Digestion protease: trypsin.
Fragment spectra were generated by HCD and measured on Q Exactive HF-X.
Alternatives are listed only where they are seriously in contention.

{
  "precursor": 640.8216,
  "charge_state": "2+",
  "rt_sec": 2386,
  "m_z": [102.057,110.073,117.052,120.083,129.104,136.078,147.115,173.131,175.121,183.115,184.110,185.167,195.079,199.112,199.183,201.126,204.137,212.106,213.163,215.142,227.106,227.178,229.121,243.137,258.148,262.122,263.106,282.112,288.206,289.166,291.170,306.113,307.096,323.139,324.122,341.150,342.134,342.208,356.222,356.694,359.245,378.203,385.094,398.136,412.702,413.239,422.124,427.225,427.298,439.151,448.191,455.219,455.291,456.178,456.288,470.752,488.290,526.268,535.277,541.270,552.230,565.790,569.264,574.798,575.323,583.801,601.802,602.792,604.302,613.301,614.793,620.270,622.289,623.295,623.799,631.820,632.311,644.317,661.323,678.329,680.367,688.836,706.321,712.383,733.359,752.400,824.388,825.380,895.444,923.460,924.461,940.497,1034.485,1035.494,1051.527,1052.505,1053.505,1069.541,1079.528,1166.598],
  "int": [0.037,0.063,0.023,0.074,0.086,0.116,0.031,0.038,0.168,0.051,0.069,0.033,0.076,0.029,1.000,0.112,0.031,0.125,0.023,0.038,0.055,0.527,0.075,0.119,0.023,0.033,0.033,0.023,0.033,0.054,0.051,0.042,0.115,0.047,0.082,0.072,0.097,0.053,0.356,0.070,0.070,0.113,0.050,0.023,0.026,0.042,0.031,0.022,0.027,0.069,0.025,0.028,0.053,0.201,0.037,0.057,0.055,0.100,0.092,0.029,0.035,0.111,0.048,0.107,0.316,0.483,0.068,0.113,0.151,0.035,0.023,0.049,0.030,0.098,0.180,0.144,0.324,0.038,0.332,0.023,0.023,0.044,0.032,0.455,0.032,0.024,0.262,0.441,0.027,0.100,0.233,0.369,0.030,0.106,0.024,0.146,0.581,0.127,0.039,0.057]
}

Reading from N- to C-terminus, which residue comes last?
Arginine, symbol R.

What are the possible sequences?
NPEDIHSEAIR
Assignment confidence: secure, 99%

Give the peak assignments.
y10++: 583.801
y6: 712.383
y8: 940.497
precursor-NH3++: 632.311
y5: 575.323
b4: 456.178
y1: 175.121
y9-NH3: 1052.505
precursor-H2O++: 631.820
y9: 1069.541
b2: 212.106
y10-H2O++: 574.798
y9-H2O++: 526.268
PED internal: 342.134
y9++: 535.277
b3-NH3: 324.122
b2-NH3: 195.079
b3: 341.150
y6++: 356.694
y3: 359.245
b4-NH3: 439.151
a2: 184.110
imm(H): 110.073
y8++: 470.752
y10: 1166.598
y4: 488.290
b5: 569.264
b3-H2O: 323.139
y7++: 413.239
imm(E): 102.057
y2: 288.206
b6: 706.321
a5: 541.270
PEDI internal: 455.219
y9-H2O: 1051.527
a6: 678.329

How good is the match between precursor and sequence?
That is an error of +10.1 ppm, since the calculated m/z is 640.8151.

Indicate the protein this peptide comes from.
ATP-dependent protease ATPase subunit HslU (hslU, A0AAW9K418, Carnobacterium maltaromaticum), residues 264 to 274.